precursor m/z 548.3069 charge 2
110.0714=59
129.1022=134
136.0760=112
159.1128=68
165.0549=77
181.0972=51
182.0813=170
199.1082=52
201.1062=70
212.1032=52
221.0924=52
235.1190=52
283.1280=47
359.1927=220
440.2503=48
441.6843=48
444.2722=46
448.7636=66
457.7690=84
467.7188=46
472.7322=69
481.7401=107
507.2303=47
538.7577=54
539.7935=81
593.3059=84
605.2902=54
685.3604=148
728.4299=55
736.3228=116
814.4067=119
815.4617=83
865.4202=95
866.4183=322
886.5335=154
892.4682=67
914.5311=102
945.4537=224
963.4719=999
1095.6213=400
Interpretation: KTKEIQSVY, 90%
Modified residues: none
Elemental formula: C49H82N12O16
Mass error: +1.9 ppm
Bonds covered: 3 of 8
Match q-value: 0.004
Protein's organism: Homo sapiens
Neutral mass: 1094.599 Da
Order taken from the database: K1-Q6
Fragment assignments:
m/z 182.0813: y1
m/z 728.4299: b6
m/z 815.4617: b7
m/z 914.5311: b8
m/z 457.7690: b8++
m/z 448.7636: b8-H2O++
m/z 886.5335: a8
m/z 539.7935: parent-NH3++
m/z 136.0760: imm. Y

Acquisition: The sample was taken from Homo sapiens. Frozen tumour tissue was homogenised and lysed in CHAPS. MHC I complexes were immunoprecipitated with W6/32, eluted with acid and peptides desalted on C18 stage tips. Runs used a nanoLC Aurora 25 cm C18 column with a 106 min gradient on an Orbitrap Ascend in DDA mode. Sample details: material: primary tumor tissue (colon); clinical group: colorectal adenocarcinoma; extract: HLA class I peptides (W6/32 immunoprecipitation). No protease step here; the peptides were measured undigested. The peptides were measured on Orbitrap Ascend.